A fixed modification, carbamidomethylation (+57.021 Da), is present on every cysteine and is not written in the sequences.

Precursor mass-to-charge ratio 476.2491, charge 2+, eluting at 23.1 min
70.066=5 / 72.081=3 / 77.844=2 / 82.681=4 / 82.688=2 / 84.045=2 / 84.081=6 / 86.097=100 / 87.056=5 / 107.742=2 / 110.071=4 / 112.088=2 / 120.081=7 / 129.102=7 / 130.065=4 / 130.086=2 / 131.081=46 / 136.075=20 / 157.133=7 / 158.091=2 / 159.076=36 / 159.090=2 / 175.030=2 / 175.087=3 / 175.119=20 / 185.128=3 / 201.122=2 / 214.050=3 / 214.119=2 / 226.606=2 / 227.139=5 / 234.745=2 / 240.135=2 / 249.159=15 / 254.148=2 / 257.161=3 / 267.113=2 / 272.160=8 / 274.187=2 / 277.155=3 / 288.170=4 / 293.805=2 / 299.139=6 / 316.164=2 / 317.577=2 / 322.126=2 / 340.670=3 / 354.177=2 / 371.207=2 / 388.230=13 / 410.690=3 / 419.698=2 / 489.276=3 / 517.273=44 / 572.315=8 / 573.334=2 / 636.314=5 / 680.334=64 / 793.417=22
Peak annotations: y1 +R = 175.119, y2 +V = 274.187, y3 +N = 388.230, y4 +E = 517.273, y5 +Y = 680.334, y5++ = 340.670, y6 +L = 793.417, b2 +SA = 159.076, b3 +L = 272.160, y1-NH3 = 158.091, y2-NH3 = 257.161, y3-NH3 = 371.207, b3-H2O = 254.148, a2 = 131.081, int. AL-CO = 157.133, int. AL = 185.128, int. NV = 214.119, int. LY-CO = 249.159, int. LY = 277.155, imm. V = 72.081, imm. E-H2O = 84.045, imm. L/I = 86.097, imm. N = 87.056, imm. R-NH3 = 112.088, imm. Y = 136.075
Top candidate: SALYENVR
Probability correct: 99%
Molecular formula: C41H66N12O14
Calculated monoisotopic mass: 950.4821 Da
Matched intensity: 79%
Source protein: Glucose-methanol-choline oxidoreductase N-terminal domain-containing protein (ASPBRDRAFT_134278, A0A1L9U9G4)
Neutral mass: 950.484 Da
Residues the ladder does not order: S1-A2

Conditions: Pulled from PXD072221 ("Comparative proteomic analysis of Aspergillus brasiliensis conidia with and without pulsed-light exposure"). The origin of the sample is Aspergillus brasiliensis CBS 101740. Sample conditions: strain: CBS 101740; material: conidia; treatment: untreated control; dose: 0 J/cm2. The proteins were cleaved with trypsin. Acquired on Q Exactive HF.